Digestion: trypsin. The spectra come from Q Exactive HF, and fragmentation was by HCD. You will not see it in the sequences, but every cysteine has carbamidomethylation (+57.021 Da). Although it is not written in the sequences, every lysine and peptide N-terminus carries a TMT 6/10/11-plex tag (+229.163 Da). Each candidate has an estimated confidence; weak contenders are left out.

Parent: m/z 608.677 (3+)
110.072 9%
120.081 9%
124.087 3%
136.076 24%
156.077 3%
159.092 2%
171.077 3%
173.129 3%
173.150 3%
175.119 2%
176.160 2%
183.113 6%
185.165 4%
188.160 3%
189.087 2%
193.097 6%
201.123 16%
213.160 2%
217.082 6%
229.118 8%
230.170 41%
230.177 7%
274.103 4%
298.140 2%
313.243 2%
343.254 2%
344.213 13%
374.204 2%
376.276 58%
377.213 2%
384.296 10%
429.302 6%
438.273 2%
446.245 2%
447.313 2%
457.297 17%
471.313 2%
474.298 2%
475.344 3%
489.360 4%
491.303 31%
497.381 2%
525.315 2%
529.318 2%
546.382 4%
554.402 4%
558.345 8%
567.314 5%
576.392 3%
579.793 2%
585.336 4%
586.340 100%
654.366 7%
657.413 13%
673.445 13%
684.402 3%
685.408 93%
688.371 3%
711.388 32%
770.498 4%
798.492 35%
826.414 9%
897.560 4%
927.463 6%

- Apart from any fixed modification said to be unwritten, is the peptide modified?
  Yes. Reportable: deamidation on N8.

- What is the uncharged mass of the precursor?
  Result 1823.009 Da; calc: (m/z − 1.00728) × 3.

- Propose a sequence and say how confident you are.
  NLEVIVTN(+0.98)GYDK - secure, 99%

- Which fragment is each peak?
  immonium Y 136.076
VT-CO internal 173.129
VT-H2O internal 183.113
VI-CO internal 185.165
TN(+0.98)-CO internal 189.087
VT internal 201.123
VI internal 213.160
TN(+0.98) internal 217.082
EV internal 229.118
tag ion 230.170
TN(+0.98)G internal 274.103
b1 344.213
y1 376.276
a2 429.302
b2 457.297
y2 491.303
a3 558.345
b3 586.340
y3 654.366
a4 657.413
b4 685.408
y4 711.388
a5 770.498
b5 798.492
y5 826.414
b6 897.560
y6 927.463